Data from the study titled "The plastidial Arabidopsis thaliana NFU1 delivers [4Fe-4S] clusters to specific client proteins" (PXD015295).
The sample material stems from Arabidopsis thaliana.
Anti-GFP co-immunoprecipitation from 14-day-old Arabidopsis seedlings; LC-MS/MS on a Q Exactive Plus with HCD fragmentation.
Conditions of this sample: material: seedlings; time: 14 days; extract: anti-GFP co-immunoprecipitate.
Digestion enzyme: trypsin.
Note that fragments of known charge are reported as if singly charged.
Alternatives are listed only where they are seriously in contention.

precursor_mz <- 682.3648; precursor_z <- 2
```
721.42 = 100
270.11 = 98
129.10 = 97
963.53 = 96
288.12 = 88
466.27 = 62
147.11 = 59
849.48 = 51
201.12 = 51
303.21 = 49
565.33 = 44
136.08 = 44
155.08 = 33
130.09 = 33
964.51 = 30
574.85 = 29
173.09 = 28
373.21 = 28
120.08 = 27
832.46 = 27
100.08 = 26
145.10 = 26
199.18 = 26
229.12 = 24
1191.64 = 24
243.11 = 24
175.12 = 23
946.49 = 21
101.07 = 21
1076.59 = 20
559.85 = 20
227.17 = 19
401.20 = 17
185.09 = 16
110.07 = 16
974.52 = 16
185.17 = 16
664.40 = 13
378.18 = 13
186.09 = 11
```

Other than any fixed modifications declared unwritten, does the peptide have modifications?
None to report.

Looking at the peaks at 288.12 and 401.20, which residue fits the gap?
Delta = 113.08; match: leucine or isoleucine (L/I) (residue mass 113.08).

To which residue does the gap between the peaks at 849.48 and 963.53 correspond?
Peak-to-peak difference 114.05; matches asparagine (N), residue mass 114.04.

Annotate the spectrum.
  147.11 y1
  303.21 y3
  466.27 y4
  565.33 y5
  664.40 y6
  721.42 y7
  849.48 y8
  963.53 y9
  1191.64 y11
  173.09 b2
  288.12 b3
  401.20 b4
  129.10 y1-18
  130.09 y1-17
  832.46 y8-17
  946.49 y9-17
  155.08 b2-18
  270.11 b3-18
  145.10 a2
  373.21 a4
  186.09 int(QG)
  201.12 int(DL-28)
  229.12 int(DL)
  243.11 int(NQ)
  101.07 imm Q
  136.08 imm Y

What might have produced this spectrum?
ATDLNQGVVYGVK 0.99

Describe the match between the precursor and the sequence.
Calculation gives m/z 682.3644, hence an error of +0.5 ppm.

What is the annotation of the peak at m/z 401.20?
mz=401.20; ion=b4; description=the first 4 residues (ATDL), charge 1+